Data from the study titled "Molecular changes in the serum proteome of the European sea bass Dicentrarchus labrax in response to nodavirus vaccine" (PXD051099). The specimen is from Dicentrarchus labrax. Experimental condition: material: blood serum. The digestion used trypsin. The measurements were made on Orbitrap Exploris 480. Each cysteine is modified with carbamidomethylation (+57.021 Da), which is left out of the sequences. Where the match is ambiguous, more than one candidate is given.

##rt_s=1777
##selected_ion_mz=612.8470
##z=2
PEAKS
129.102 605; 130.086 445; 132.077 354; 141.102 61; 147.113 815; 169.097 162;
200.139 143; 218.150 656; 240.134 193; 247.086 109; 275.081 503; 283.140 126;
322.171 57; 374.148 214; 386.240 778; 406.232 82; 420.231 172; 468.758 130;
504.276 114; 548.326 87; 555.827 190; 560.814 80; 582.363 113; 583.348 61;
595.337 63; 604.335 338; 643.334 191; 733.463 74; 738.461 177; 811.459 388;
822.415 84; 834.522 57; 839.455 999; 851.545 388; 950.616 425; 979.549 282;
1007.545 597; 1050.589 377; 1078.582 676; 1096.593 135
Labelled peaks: 129.102 = y1-H2O, 130.086 = y1-NH3, 141.102 = internal PA-CO, 147.113 = y1, 169.097 = internal PA, 200.139 = y2-H2O, 218.150 = y2, 240.134 = internal PAA, 247.086 = a2, 275.081 = b2, 322.171 = b5++, 374.148 = b3, 386.240 = y4, 420.231 = b7++, 468.758 = b8++, 504.276 = b9++, 555.827 = y10++, 582.363 = y6, 604.335 = precursor-NH3++, 643.334 = b5, 738.461 = y7, 811.459 = a7, 834.522 = y8-NH3, 839.455 = b7, 851.545 = y8, 950.616 = y9, 979.549 = a9, 1007.545 = b9, 1050.589 = a10, 1078.582 = b10
Candidate: NCVIRPVPAAK
Estimated probability: 99%
Also possible: none found
Molecular formula: C53H93N17O14S | Precursor error: -1.2 ppm | Share of listed intensity explained: 90% | Protein: Cystatin fetuin-B-type domain-containing protein (A0A8P4G3X5) | Protein positions: 134-144 | Species: Dicentrarchus labrax | Neutral mass: 1223.679 Da | Specificity: one end was not made by the enzyme